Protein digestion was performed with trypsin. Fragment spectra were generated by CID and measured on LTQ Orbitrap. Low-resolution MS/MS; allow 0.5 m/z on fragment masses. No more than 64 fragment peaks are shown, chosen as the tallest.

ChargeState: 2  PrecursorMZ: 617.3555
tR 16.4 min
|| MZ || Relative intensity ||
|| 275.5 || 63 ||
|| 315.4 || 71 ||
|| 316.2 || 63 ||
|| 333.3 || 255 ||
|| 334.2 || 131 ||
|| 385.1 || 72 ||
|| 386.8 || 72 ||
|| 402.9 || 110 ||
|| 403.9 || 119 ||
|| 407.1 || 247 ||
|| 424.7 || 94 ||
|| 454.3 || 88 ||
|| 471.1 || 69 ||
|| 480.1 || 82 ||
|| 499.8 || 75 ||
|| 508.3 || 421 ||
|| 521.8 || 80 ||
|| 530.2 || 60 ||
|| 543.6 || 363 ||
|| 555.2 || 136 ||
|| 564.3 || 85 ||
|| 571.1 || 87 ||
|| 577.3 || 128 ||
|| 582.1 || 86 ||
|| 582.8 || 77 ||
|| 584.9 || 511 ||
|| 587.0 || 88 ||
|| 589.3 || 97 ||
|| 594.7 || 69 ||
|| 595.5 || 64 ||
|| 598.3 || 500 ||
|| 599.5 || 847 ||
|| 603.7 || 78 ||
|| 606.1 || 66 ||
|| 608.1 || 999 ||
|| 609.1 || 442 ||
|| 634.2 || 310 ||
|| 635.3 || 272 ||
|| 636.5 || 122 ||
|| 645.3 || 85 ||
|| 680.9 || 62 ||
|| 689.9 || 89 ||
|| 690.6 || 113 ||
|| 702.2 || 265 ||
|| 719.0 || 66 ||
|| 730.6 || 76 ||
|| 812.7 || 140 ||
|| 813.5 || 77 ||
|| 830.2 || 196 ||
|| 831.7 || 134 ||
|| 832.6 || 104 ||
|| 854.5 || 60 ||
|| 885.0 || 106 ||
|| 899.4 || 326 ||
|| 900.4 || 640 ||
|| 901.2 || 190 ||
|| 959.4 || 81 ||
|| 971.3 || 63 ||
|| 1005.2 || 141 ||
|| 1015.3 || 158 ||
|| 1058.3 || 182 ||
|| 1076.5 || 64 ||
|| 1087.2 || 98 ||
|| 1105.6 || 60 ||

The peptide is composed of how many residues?
The peptide has 12 residues.

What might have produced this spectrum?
{"FAGQQLSVKGAK": "almost certain, 99%"}

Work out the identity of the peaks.
608.1: prec-H2O++, 508.3: y10++, 543.6: y11++, 702.2: y7, 830.2: y8, 1015.3: y10, 403.9: b4, 402.9: y4, 1087.2: b11, 589.3: y6, 571.1: y6-H2O, 645.3: b6, 480.1: b9++ or y9++, 959.4: b9, 386.8: b4-NH3, 385.1: y4-H2O

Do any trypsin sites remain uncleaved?
Missed cleavages: 1; C-terminal to K9.

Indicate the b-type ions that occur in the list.
b4, b6, b9 and b11.